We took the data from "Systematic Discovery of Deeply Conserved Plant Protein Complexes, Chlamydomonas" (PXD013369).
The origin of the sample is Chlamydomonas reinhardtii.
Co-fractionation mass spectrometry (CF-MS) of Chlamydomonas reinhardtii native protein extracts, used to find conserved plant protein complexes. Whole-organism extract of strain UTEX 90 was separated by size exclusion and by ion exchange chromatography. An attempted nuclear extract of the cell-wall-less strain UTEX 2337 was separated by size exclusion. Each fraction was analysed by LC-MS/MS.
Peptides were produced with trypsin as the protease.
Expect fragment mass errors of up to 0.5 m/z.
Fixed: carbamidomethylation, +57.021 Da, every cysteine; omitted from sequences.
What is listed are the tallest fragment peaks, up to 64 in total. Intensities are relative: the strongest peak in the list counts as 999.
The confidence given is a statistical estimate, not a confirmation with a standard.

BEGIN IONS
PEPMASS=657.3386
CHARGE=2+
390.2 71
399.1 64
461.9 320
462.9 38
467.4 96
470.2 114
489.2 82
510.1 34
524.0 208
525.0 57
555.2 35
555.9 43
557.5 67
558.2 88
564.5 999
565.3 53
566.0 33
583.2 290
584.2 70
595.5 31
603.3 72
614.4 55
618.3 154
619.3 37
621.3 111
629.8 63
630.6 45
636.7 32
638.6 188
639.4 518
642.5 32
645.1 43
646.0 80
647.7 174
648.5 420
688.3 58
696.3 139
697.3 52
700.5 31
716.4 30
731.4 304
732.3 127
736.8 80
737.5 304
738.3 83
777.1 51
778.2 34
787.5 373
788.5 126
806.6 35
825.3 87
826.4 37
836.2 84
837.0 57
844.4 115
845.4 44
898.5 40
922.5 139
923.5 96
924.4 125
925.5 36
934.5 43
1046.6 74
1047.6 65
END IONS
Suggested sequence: ADPDAIIEVNTR 80% or ADPDALIEVNTR 20%
The sequence fits with Ile and with Leu.
Measured neutral mass: 1312.663 Da
Interpreted peaks, assuming the first: 390.2 is y3 +NTR; 489.2 is y4 +V; 618.3 is y5 +E; 731.4 is y6 +I; 844.4 is y7 +I; 564.5 is y10^2+ +PDA; 399.1 is b4; 470.2 is b5 +A; 583.2 is b6 +I; 696.3 is b7 +I; 825.3 is b8 +E; 924.4 is b9 +V; 898.5 is y8-NH3; 648.5 is parent-H2O^2+; 584.2 is b6 isotope; 619.3 is y5 isotope; 697.3 is b7 isotope; 732.3 is y6 isotope; 845.4 is y7 isotope; 925.5 is b9 isotope